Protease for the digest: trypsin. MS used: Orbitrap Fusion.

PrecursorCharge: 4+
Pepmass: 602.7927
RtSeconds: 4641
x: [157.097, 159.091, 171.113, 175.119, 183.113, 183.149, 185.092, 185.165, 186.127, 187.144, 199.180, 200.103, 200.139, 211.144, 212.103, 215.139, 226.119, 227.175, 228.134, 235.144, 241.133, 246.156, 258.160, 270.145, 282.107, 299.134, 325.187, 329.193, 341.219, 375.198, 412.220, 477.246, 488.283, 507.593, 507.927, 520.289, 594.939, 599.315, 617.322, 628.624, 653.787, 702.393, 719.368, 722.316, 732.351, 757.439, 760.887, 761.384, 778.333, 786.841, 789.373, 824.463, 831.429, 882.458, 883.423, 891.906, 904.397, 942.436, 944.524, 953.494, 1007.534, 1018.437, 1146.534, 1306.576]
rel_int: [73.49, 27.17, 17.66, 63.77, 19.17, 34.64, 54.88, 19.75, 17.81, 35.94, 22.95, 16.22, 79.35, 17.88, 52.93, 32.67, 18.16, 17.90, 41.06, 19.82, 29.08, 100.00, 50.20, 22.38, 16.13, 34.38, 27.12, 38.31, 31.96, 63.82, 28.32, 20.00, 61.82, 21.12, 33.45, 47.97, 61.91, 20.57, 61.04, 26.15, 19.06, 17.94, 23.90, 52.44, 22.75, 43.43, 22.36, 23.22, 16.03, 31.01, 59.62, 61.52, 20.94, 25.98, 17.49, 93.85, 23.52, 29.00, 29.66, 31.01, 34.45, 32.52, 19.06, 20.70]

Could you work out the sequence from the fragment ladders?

At charge 4+, a precursor m/z of 602.7927 gives a neutral mass of 2407.142 Da.

Take water plus a proton (19.018) as the start and read the y series from the C-terminus:
y1 175.119: +156.101 = R
y2 246.156: +71.037 = A
y3 375.198: +129.042 = E
y4 488.283: +113.085 = L/I
y5 617.322: +129.039 = E
y6 732.351: +115.029 = D
y7 789.373: +57.022 = G
y8 904.397: +115.024 = D
y9 1018.437: +114.040 = N
y10 1146.534: +128.097 = K
y11 1306.576: +160.042 = C(+57.02)
Remainder from the last y ion to MH+: 1101.57 = unidentified residues

Start at 1.007 (a proton) and follow the b series from the N-terminus:
b2 185.092: +184.085 = a gap that fits P + S (order open)
b3 299.134: +114.042 = N
b4 412.220: +113.086 = L/I

The complement of y 1306.576 lies 690.36 from b 412.220: unidentified residues

Putting the steps together: <gap 184.085>NL<gap 690.36>C(cam)KNDGDELEAR. This is not a full sequence. Read L as L or I.

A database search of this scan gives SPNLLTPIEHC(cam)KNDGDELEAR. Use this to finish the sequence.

The gap of 184.085 is SP, calculated 184.085.
The gap of 690.36 is LTPIEH, calculated 690.370.
Total: 2407.144 Da calculated, 2407.142 Da from the precursor.

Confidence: confident
Annotation: 175.119 [y1]; 246.156 [y2]; 375.198 [y3]; 488.283 [y4]; 617.322 [y5]; 732.351 [y6]; 789.373 [y7]; 904.397 [y8]; 1018.437 [y9]; 1146.534 [y10]; 1306.576 [y11]; 653.787 [y11 2+]; 722.316 [y12 2+]; 786.841 [y13 2+]; 891.906 [y15 2+]; 594.939 [y15 3+]; 942.436 [y16 2+]; 628.624 [y16 3+]; 185.092 [b2]; 299.134 [b3]; 412.220 [b4]; 599.315 [y5-H2O]; 282.107 [b3-NH3]; 157.097 [a2]; 183.149 [internal PI-CO]; 187.144 [internal LT-CO]; 199.180 [internal LL-CO]; 200.139 [internal NL-CO]; 211.144 [internal PI]; 212.103 [internal PN]; 215.139 [internal LT]; 227.175 [internal LL]; 228.134 [internal NL]; 325.187 [internal PNL]; 341.219 [internal NLL]; 477.246 [internal PIEH]